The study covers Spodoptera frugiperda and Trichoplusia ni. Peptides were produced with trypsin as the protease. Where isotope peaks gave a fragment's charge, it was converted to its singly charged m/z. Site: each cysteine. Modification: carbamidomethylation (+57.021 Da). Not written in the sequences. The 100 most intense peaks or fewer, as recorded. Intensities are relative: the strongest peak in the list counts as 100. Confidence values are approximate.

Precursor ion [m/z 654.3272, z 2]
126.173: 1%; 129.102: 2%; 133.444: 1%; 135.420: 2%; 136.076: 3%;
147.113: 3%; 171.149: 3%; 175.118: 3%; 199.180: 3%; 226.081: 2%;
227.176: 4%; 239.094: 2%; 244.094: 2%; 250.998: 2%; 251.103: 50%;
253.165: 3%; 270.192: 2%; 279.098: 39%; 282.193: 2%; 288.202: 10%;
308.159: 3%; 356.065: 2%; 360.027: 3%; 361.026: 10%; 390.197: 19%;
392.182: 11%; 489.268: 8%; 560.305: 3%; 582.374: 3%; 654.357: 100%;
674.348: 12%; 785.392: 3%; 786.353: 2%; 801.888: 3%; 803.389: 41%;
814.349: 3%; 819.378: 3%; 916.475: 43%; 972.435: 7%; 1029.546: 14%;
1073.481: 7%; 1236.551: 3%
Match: DYLLENAVNEK
Estimated probability: 0.99
Elemental formula: C57H90N14O21
Precursor error: -0.5 ppm
Intensity explained: 55%
Bond coverage: 8 of 10
Observed mass: 1306.640 Da
Residues the ladder does not order: D1-Y2, N9-E10
Matched peaks: 147.11: y1, 390.20: y3, 489.27: y4, 560.31: y5, 674.35: y6, 803.39: y7, 916.48: y8, 279.10: b2, 392.18: b3, 129.10: y1-H2O, 251.10: a2, 199.18: int LL-CO, 226.08: int EN-H2O, 227.18: int LL, 244.09: int EN, 136.08: imm(Y)